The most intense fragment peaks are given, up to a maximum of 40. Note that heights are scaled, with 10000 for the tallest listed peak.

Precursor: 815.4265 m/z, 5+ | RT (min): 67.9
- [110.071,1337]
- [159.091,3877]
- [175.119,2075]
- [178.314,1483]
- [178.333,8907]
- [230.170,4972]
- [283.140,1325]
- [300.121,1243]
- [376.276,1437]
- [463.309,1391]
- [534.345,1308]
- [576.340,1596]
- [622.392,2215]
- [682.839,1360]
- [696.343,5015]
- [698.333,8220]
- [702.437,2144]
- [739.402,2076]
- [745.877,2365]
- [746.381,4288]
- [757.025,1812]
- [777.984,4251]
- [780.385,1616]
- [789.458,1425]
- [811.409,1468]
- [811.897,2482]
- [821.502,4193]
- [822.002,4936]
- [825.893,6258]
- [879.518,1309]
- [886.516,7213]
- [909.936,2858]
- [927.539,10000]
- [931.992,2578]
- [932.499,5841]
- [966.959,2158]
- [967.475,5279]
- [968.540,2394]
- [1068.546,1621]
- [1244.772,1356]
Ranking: {"[TMT6plex]-AFQYVETHGEVC[Carbamidomethyl]PANWTPDSPTIK[TMT6plex]PSPAASK[TMT6plex]": 0.99}
Mods: a TMT 6/10/11-plex tag on the N-terminus, carbamidomethylation on C12, a TMT 6/10/11-plex tag on K24 and a TMT 6/10/11-plex tag on K31
Formula: C175[13C]12H285N42[15N]3O54S
Calculated mass: 4072.0973 Da
Intensity explained: 60%
Bond coverage: 18 of 30
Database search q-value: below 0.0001
Protein match: Thioredoxin-dependent peroxide reductase, mitochondrial (PRDX3, P30048)
Protein positions: 218-248
Observed mass: 4072.096 Da
Stretches of unproven order: A1-Q3, V5-T7, H8-E10, P13-A14, W16-T17, P18-D19, P21-I23, P27-A28
Annotated peaks: 110.071 = H immonium; 159.091 = W immonium; 230.170 = cleaved tag; 283.140 = int PAN; 300.121 = int PDS; 376.276 = y1; 463.309 = y2; 534.345 = y3; 576.340 = b3; 622.392 = y8++; 696.343 = b10++; 702.437 = y5; 739.402 = b4; 745.877 = b11++; 777.984 = y11++; 789.458 = y6; 821.502 = y12++; 822.002 = y12++ 13C; 825.893 = b12++; 886.516 = y7; 909.936 = b14++; 927.539 = y14++; 966.959 = b15++; 1068.546 = b7

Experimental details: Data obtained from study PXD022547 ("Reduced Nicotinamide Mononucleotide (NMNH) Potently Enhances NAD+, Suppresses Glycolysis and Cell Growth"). The sample comes from Homo sapiens. Proteins extracted in 8 M urea, reduced, alkylated, trypsin digested 14 h, TMT sixplex labelled, pooled, desalted, HPLC fractionated; nano-LC-MS/MS on Orbitrap Fusion Lumos in data-dependent acquisition. Experimental condition: material: cultured cells. enzyme=trypsin. The instrument in this experiment was Orbitrap Fusion Lumos; ions were fragmented by HCD.